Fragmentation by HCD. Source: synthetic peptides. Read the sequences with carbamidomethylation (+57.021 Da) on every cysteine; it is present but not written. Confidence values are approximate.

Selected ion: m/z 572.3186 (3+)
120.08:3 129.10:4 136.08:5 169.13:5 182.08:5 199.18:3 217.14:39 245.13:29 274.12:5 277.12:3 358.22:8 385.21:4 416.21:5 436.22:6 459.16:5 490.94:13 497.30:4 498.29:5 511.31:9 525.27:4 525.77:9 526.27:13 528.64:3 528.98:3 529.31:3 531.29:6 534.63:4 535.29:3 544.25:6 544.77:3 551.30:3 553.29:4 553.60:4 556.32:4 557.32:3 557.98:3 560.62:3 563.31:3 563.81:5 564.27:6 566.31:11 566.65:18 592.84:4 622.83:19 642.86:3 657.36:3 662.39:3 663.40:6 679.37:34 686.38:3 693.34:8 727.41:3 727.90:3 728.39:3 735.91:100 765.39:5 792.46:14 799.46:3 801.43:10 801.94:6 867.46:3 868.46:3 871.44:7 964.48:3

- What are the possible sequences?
  1. LMLLVRGTHYENLR | 99%

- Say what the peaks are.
  y12^2 735.91, a2 217.14, y11^2 679.37, b2 245.13, y10^2 622.83, precursor-17^3 566.65, y12^3 490.94, precursor-18^3 566.31, y13^2 801.43, b9^2 511.31, b3 358.22, y4 531.29, imm. Y 136.08, y6^2 416.21, b10^2 592.84, y13^3 534.63, y12-17^2 iso1 727.90, y12-17^2 727.41, b11^2 657.36